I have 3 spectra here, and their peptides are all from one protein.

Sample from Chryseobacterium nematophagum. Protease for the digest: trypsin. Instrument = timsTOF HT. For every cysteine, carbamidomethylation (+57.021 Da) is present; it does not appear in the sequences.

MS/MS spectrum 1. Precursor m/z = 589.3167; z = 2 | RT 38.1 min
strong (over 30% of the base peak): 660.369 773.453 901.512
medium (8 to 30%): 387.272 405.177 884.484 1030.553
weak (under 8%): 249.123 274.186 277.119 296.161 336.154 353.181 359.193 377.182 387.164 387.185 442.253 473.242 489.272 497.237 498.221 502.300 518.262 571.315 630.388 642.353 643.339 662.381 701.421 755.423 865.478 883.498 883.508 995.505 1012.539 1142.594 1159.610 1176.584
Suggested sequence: FEQLASDLVR (99%)
Peak annotations:
249.123  a2
274.186  y2
277.119  b2
377.182  a3
387.164  b3-H2O
387.185  LASD internal
387.272  y3
405.177  b3
442.253  y8-H2O++
502.300  y4
518.262  b4
571.315  y5-H2O
642.353  y6-H2O
643.339  y6-NH3
660.369  y6
773.453  y7
883.498  y8-H2O
884.484  y8-NH3
901.512  y8
1012.539  y9-H2O
1030.553  y9

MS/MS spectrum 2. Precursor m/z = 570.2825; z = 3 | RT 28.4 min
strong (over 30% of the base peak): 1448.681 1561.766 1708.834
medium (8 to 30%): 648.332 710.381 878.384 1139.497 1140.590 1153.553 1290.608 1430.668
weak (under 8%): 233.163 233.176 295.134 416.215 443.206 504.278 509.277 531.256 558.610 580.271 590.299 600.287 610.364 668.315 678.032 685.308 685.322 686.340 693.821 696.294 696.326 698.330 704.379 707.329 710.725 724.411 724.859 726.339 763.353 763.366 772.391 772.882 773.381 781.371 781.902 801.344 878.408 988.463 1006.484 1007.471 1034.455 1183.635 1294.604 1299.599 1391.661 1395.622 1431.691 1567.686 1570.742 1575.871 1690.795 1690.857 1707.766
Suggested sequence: FIGTHFKDDGSEISR (99%)
Peak annotations:
233.163  a2
443.206  GTHF internal
504.278  y4
531.256  b9++
648.332  y6
696.326  y12++
763.353  y7
772.391  y14-H2O++
772.882  y14-NH3++
773.381  y14-NH3++ iso1
781.371  y14++
878.384  y8
988.463  y9-H2O
1006.484  y9
1153.553  y10
1290.608  y11
1391.661  y12
1430.668  b13-NH3
1448.681  y13
1561.766  y14
1708.834  p

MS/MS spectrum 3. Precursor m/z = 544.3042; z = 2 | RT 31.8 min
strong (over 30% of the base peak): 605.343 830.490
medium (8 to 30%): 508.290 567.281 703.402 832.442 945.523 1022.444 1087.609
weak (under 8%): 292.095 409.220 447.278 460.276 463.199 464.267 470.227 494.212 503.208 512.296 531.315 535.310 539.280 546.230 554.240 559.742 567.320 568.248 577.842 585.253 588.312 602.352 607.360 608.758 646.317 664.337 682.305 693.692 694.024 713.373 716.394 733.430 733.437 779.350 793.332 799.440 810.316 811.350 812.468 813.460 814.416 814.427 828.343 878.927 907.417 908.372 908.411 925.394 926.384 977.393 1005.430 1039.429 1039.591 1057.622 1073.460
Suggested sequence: AAIETAAAELK (99%)
Peak annotations:
460.276  y4
464.267  y9-H2O++
531.315  y5
539.280  b6-H2O
602.352  y6
703.402  y7
814.427  y8-H2O
832.442  y8
945.523  y9

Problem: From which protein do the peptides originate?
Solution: Chaperone protein DnaK (dnaK, A0A3M7LBM4).

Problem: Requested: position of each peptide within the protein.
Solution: FIGTHFKDDGSEISR (72-86), FEQLASDLVR (299-308), AAIETAAAELK (557-567).

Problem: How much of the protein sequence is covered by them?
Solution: They cover 6% of the protein, 36 of its 630 residues.